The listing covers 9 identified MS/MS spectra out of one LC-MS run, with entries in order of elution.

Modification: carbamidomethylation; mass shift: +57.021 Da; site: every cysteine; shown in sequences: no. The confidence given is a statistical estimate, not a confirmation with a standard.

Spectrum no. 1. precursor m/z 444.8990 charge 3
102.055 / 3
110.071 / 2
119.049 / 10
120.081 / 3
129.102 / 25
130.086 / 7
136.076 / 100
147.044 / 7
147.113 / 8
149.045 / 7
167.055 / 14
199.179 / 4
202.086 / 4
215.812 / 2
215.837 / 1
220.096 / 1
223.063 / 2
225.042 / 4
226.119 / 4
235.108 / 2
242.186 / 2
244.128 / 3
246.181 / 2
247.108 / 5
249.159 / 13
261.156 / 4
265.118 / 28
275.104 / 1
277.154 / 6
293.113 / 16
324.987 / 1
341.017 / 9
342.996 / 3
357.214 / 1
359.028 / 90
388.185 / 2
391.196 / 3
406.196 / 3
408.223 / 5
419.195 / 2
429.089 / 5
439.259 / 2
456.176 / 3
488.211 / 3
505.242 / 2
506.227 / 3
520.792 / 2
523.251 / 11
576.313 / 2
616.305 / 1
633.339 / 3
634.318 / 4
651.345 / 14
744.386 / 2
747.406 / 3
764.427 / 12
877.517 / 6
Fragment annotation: y1 +K at 147.113; y2 +N at 261.156; y3 +F at 408.223; y4 +D at 523.251; y5 +K at 651.345; y6 +I at 764.427; y7 +L at 877.517; y7^2 at 439.259; y8^2 +Y at 520.792; b2 +YE at 293.113; b3 +Y at 456.176; y1-H2O at 129.102; y1-NH3 at 130.086; y2-NH3 at 244.128; y3-NH3 at 391.196; y4-H2O at 505.242; y4-NH3 at 506.227; y5-H2O at 633.339; y5-NH3 at 634.318; y6-NH3 at 747.406; y9-H2O^2 at 576.313; b2-H2O at 275.104; a2 at 265.118; int IK at 242.186; int YL-CO at 249.159; int YL at 277.154; int IKD at 357.214; int EYL-H2O at 388.185; int EYL at 406.196; E immonium at 102.055; F immonium at 120.081; Y immonium at 136.076
Proposed sequence: YEYLIKDFNK
Conf.: 99%
From protein: ABC transporter substrate-binding protein/permease (IGS65_004085, A0AAX1K5A2) | Residues the ladder does not order: Y1-E2

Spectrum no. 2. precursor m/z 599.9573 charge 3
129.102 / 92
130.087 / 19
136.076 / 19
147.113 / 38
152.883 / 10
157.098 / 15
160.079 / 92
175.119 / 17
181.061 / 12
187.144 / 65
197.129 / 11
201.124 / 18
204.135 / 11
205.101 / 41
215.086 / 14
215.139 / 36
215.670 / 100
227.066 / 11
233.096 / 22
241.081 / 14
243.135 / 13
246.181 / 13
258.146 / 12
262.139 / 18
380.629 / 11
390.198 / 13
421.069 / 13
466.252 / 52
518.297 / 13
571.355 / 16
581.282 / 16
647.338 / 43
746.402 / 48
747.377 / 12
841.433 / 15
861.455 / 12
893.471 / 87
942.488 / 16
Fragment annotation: y1 +K at 147.113; y2 +D at 262.139; y3 +Q at 390.198; y4 +K at 518.297; y5 +E at 647.338; y6 +V at 746.402; y7 +F at 893.471; b2 +MT at 233.096; y1-H2O at 129.102; y1-NH3 at 130.087; b2-H2O at 215.086; a2 at 205.101
Proposed sequence: MTIEEDSVFVEKQDK
Conf.: 99%
From protein: UDP-N-acetylglucosamine 1-carboxyvinyltransferase 2 (murA2, Q8DT24) | Residues the ladder does not order: M1-T2, I3-V8

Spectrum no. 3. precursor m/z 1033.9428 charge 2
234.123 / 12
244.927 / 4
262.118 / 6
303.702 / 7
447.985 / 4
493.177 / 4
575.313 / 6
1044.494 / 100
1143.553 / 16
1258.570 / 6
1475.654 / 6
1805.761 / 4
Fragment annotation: y5 at 575.313; y9 at 1044.494; y10 +V at 1143.553; y16 at 1805.761; b2 +NF at 262.118; a2 at 234.123
Proposed sequence: NFDDTTDDVPENETGLER
Conf.: 90%
From protein: ATP-dependent DNA helicase (pcrA, A0AAX1K3J8) | Residues the ladder does not order: N1-F2, D3-D8, P10-E13, T14-R18

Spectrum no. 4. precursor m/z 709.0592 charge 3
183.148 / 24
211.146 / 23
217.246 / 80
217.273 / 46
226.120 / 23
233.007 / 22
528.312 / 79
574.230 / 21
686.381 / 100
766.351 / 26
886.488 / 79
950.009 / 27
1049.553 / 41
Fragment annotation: y5 at 528.312; y7 +GT at 686.381; y9 +SL at 886.488; y10 +Y at 1049.553; b2 +LP at 211.146; a2 at 183.148; int PQ at 226.120
Proposed sequence: LPQGDKPLQVYSLGTPNGLK
Conf.: 90%
From protein: Uncharacterized GST-like protein SMU_1296 (SMU_1296, Q8DTN7) | Residues the ladder does not order: L1-P2, Q3-V10, S12-L13, G14-T15, P16-K20

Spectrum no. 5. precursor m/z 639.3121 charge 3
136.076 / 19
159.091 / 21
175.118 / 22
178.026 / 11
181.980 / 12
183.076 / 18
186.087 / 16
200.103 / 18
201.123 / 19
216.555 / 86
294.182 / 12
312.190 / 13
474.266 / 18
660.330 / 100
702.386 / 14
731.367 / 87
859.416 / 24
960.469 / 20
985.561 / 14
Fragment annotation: y1 +R at 175.118; y4 +EGI at 474.266; y6 +GE at 660.330; y7 +A at 731.367; y8 +Q at 859.416; y9 +T at 960.469; b2 +AQ at 200.103; b2-NH3 at 183.076; int QG at 186.087; int TPL-H2O at 294.182; int TPL at 312.190; W immonium at 159.091
Proposed sequence: AQGWSDTPLTQAGEEGIR
Conf.: 90%
Residues the ladder does not order: A1-Q2, G3-L9, G13-E14, E15-I17

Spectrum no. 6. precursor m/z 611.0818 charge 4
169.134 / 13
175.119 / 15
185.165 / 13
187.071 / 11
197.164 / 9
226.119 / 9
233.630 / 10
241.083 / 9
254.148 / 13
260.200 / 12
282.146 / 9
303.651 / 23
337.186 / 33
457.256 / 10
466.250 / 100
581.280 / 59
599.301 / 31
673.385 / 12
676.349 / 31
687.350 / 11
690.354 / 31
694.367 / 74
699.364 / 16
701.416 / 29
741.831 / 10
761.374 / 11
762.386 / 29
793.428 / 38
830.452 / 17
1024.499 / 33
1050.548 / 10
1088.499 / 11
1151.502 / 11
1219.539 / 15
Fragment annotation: y2 +IK at 260.200; y6 at 701.416; y7 +E at 830.452; y8^2 +T at 466.250; b10^2 at 599.301; b12^2 +LS at 699.364; b18^3 at 690.354; y8-H2O^2 at 457.256
Proposed sequence: KIGNLEYNHQLSLTEAQEIIK
Conf.: 90%
From protein: CYTH domain-containing protein (IGS65_003000, A0AAX1K437) | Residues the ladder does not order: K1-Q10, L11-S12, A16-E18, I20-K21

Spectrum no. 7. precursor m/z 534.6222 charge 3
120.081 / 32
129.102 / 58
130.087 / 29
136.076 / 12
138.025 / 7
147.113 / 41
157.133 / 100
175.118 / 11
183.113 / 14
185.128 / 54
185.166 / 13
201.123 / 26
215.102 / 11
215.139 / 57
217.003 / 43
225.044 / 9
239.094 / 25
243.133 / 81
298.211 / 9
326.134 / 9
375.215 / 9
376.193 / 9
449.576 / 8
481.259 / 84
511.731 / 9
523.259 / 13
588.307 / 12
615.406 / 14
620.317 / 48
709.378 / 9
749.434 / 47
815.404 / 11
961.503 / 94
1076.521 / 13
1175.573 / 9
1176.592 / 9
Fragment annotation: y1 +K at 147.113; y6 at 749.434; y6^2 at 375.215; y8 +PD at 961.503; y8^2 at 481.259; y9 +D at 1076.521; y10^2 +V at 588.307; y12^2 +LE at 709.378; b2 +AL at 185.128; b3 +L at 298.211; y1-H2O at 129.102; y1-NH3 at 130.087; a2 at 157.133; int VD at 215.102; int LE-CO at 215.139; int LE at 243.133; F immonium at 120.081
Proposed sequence: ALLEVDPDFRDALK
Conf.: 99%
From protein: Small ribosomal subunit protein uS9 (rpsI, Q8DW97) | Residues the ladder does not order: A1-L2, P7-D8, F9-L13

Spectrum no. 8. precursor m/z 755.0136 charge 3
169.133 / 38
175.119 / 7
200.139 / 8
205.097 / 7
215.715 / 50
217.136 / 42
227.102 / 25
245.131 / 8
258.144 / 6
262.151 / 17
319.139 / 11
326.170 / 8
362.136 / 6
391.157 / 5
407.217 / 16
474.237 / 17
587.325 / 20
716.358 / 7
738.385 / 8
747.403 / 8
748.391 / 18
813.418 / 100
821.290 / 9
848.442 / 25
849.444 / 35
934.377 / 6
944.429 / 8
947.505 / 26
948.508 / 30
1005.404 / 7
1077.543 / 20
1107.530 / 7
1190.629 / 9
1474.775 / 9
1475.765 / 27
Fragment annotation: y1 +R at 175.119; y4 +NAN at 474.237; y5 +I at 587.325; y6 +E at 716.358; y7 +P at 813.418; y7^2 at 407.217; b3 +FDQ at 391.157; b7 at 821.290; b8 +I at 934.377; b9 +A at 1005.404
Proposed sequence: FDQEEGDIALSNMPEINANR
Conf.: 90%
From protein: Aminopeptidase (IGS65_002615, A0AAX1K4D9) | Residues the ladder does not order: F1-Q3, E4-D7, L10-M13, N17-N19

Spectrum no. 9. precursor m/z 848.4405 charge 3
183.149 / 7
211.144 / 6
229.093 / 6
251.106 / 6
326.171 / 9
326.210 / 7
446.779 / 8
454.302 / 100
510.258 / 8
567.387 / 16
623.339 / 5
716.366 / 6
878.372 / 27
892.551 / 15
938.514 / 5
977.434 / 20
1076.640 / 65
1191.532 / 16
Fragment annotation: y4 at 454.302; y5 +I at 567.387; y8 +PLD at 892.551; y8^2 at 446.779; y10 +PS at 1076.640; b8 at 878.372; b9 +V at 977.434; b11 +VD at 1191.532; int LP-CO at 183.149; int LP at 211.144; int PLD at 326.171; int PSPLD at 510.258; int PSPLDI at 623.339
Proposed sequence: GVQM(ox)M(ox)LDAVVDYLPSPLDIPPIK
Conf.: 90%
From protein: Elongation factor G (fusA, Q8DVV4) | Residues the ladder does not order: G1-A8, V10-D11, Y12-L13, P14-S15, P16-D18, P20-K23

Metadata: Sample: Streptococcus mutans serotype C. Enzymatic digestion was performed using trypsin. Measured on Q Exactive HF.